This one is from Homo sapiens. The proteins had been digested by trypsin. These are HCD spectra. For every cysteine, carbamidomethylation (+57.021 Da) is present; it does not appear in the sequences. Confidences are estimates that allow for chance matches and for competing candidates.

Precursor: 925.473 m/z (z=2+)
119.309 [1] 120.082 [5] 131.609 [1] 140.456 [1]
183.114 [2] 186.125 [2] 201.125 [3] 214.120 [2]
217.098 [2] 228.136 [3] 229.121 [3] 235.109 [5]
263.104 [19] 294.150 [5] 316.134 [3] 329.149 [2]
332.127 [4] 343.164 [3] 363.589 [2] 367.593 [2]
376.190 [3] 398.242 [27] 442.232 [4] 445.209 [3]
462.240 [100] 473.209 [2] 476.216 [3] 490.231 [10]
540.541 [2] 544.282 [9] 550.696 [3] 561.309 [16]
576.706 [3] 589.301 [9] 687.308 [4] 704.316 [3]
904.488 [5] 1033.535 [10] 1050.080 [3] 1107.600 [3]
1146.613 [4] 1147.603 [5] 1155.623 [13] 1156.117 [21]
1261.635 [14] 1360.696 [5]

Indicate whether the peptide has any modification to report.
Yes, the peptide has oxidation on M15.

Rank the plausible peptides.
FDLNVDIETEIVPAM(ox)K (prob. 99%)

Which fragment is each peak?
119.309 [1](?) 120.082 [5](immonium F) 131.609 [1](?) 140.456 [1](?)
183.114 [2](?) 186.125 [2](internal NV-CO) 201.125 [3](internal DL-CO) 214.120 [2](internal NV)
217.098 [2](?) 228.136 [3](internal LN) 229.121 [3](internal DL) 235.109 [5](a2)
263.104 [19](b2) 294.150 [5](y2) 316.134 [3](internal PAM(ox)) 329.149 [2](internal NVD)
332.127 [4](?) 343.164 [3](internal DLN) 363.589 [2](?) 367.593 [2](?)
376.190 [3](b3) 398.242 [27](y4-CH4SO) 442.232 [4](internal DLNV) 445.209 [3](y4-NH3)
462.240 [100](y4) 473.209 [2](b4-NH3) 476.216 [3](?) 490.231 [10](b4)
540.541 [2](?) 544.282 [9](y5-NH3) 550.696 [3](?) 561.309 [16](y5)
576.706 [3](?) 589.301 [9](b5) 687.308 [4](b6-NH3) 704.316 [3](?)
904.488 [5](y8) 1033.535 [10](y9) 1050.080 [3](?) 1107.600 [3](?)
1146.613 [4](y10) 1147.603 [5](?) 1155.623 [13](?) 1156.117 [21](?)
1261.635 [14](y11) 1360.696 [5](y12)

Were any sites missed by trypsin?
No site was missed.

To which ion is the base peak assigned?
m/z 462.240 represents y4, namely the last 4 residues (PAMK), charge 1+.

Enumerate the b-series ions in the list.
b2, b3, b4 and b5.